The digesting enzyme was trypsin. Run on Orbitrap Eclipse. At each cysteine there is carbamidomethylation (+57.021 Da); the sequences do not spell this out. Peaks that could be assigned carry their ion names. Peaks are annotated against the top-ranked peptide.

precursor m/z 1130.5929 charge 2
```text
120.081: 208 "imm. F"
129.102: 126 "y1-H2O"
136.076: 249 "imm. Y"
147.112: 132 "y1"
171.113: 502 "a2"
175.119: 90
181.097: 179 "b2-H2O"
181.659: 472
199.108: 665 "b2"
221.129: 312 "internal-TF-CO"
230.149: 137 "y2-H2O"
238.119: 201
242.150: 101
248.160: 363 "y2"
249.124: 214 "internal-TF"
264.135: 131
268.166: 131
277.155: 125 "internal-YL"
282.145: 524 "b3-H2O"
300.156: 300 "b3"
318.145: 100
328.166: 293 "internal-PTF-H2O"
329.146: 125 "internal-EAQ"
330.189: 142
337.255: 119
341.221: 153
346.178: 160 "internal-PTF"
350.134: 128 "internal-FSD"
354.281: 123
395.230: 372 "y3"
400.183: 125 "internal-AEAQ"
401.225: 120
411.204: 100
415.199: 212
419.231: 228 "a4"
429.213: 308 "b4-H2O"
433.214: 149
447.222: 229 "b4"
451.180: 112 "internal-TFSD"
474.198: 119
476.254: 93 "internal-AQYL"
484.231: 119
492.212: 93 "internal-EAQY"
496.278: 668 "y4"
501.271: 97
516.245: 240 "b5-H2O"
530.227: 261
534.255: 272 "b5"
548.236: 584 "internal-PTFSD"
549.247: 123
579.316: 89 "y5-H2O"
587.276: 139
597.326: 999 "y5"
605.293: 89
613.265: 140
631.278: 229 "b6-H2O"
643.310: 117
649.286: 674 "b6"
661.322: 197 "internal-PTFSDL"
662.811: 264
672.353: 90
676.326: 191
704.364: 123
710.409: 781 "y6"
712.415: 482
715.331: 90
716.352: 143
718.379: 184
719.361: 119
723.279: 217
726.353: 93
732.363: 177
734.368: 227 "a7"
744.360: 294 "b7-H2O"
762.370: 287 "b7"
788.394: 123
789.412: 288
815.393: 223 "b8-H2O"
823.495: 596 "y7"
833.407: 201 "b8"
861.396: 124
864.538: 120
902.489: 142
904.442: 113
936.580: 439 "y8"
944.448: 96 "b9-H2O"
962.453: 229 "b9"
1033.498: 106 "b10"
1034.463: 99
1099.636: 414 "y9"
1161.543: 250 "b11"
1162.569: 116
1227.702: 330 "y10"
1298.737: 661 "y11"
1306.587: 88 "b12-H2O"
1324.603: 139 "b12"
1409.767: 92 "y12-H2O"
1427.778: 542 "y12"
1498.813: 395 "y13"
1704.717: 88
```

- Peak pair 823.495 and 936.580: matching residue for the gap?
  Here the gap is 113.085, a match for leucine or isoleucine (L/I) with its residue mass of 113.084.

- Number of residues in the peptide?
  20 residues in total.

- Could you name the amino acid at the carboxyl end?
  Lysine (K).

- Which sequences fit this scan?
  - TPTFSDLAEAQYLLLTTFTK - very high

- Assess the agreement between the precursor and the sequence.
  The theoretical m/z is 1130.5910, which gives an error of +1.7 ppm.

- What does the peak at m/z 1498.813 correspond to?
  The ion y13 accounts for m/z 1498.813: the last 13 residues (AEAQYLLLTTFTK), charge 1+.

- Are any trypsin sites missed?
  No.